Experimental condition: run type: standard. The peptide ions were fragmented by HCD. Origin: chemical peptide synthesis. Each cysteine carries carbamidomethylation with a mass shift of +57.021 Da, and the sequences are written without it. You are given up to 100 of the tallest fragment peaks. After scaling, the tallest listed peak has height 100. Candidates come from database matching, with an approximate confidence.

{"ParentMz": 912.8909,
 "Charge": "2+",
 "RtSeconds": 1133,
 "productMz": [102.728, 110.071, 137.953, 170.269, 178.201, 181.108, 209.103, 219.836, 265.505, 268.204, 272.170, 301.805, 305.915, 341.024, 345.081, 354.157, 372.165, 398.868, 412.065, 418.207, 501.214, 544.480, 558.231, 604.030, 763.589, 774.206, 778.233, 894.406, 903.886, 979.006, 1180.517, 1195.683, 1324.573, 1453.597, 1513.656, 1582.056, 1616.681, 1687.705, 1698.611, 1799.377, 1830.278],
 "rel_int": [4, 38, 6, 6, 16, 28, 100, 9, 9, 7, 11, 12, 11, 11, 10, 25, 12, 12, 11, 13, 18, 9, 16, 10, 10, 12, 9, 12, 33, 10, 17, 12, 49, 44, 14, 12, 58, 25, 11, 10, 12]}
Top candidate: HAYEGSSSGNSSPEYPR
Conf.: 0.90
Modifications: none | Theoretical neutral mass: 1823.7711 Da | Intensity explained: 65% | Bonds covered: 7 of 16 | Neutral mass: 1823.767 Da | Order not fixed by the main ion series: S7-Y15, P16-R17
Ions assigned: 272.170 (y2), 1180.517 (y11), 1324.573 (y13), 1453.597 (y14), 1616.681 (y15), 1687.705 (y16), 209.103 (b2), 372.165 (b3), 501.214 (b4), 558.231 (b5), 418.207 (y3-NH3), 354.157 (b3-H2O), 181.108 (a2), 903.886 (p-H2O(2+)), 110.071 (H immonium)